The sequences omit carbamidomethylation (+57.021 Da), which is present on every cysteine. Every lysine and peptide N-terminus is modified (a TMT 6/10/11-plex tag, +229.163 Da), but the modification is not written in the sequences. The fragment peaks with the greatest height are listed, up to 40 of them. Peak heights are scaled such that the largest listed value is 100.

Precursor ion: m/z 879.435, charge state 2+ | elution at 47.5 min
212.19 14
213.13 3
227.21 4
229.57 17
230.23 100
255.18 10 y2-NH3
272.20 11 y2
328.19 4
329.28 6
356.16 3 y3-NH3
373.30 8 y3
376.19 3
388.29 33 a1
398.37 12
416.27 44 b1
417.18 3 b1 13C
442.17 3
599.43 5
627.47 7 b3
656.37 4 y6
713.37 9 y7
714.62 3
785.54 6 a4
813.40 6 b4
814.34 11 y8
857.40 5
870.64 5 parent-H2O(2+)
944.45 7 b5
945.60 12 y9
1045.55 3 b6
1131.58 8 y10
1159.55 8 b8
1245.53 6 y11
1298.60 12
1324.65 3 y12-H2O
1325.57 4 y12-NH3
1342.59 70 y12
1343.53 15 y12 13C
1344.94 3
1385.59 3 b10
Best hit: WPNWMTGGPETPR
Reliability: 99%
Competing matches: -
Theoretical neutral mass: 1756.8558 Da; Explained intensity: 61%; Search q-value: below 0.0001; Protein match: Amino acid transporter heavy chain SLC3A1 (Slc3a1, Q91WV7); Location: 439-451; Order not shown by the fragments: P9-E10, P12-R13

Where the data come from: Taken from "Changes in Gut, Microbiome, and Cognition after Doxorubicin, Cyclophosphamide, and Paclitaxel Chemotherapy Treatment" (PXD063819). Sample from Mus musculus. Digestion was done with trypsin. Instrument for these spectra: Orbitrap Eclipse. Fragment tolerance: 0.5 m/z.